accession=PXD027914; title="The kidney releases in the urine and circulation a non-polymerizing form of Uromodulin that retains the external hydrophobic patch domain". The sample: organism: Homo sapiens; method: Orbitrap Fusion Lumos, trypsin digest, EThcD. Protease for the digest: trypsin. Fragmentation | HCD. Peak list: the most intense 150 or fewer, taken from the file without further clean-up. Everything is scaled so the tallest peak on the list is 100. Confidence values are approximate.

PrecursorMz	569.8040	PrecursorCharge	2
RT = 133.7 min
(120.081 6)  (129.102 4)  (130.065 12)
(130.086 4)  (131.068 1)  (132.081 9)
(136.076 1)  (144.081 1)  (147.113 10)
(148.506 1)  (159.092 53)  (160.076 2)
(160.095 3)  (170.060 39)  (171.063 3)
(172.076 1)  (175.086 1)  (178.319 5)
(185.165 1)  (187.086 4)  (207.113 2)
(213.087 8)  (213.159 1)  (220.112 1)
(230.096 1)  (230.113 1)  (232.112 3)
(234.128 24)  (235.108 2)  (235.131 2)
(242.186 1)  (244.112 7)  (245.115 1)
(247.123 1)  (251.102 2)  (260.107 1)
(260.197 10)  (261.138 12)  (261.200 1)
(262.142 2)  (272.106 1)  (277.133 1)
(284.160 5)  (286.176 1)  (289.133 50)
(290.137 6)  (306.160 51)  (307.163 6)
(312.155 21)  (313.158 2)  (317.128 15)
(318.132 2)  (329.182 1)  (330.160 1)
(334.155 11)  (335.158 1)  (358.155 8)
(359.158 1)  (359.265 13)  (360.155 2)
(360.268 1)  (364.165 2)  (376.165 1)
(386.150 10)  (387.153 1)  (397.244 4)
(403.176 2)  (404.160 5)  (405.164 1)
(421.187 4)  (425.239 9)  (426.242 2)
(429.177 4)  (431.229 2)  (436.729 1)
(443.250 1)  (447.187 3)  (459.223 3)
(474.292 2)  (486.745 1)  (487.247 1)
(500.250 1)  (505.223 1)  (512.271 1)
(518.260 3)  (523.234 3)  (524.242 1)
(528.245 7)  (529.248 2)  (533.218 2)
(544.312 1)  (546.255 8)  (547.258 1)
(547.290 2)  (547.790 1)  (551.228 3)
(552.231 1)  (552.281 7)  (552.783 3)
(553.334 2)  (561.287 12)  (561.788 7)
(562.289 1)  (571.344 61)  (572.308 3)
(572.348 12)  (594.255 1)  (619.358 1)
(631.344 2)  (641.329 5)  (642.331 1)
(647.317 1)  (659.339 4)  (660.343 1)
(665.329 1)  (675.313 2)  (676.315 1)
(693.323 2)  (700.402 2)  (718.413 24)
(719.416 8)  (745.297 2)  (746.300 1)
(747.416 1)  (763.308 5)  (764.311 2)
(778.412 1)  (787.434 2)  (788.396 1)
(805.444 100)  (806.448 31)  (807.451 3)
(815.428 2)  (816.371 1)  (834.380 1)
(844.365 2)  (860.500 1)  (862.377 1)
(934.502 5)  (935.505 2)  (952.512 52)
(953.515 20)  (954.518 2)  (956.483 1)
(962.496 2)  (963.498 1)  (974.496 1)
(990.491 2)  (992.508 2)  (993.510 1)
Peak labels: y1 +K 147.113, y2 +L 260.197, y3 +V 359.265, y4 +D 474.292, y5++ +P 286.176, y6 +F 718.413, y7 +S 805.444, y8 +F 952.512, b2 +WF 334.155, b3 +S 421.187, y1-H2O 129.102, y1-NH3 130.086, y2-H2O 242.186, y5-H2O 553.334, y6-H2O 700.402, y7-H2O 787.434, y8-H2O 934.502, b3-H2O 403.176, a2 306.160, parent-NH3++ 561.287, internal VL-CO 185.165, internal FS-CO 207.113, internal PD 213.087, internal VL 213.159, internal FS 235.108, internal PDV 312.155, internal FPD 360.155, internal PDVL 425.239, internal SFPD 447.187, internal FPDV 459.223, imm F 120.081, imm W 159.092, imm W iso1 160.095, y2 iso1 261.200, a2 iso1 307.163, internal PDV iso1 313.158, b2 iso1 335.158, y3 iso1 360.268, internal PDVL iso1 426.242, parent-NH3++ iso1 561.788, parent-NH3++ iso2 562.289, y6 iso1 719.416, y7 iso1 806.448, y7 iso2 807.451, y8-H2O iso1 935.505, y8 iso1 953.515, y8 iso2 954.518
Candidate sequences: {"WFSFPDVLK": 0.90}
Formula: C58H79N11O13 | Intensity explained: 54%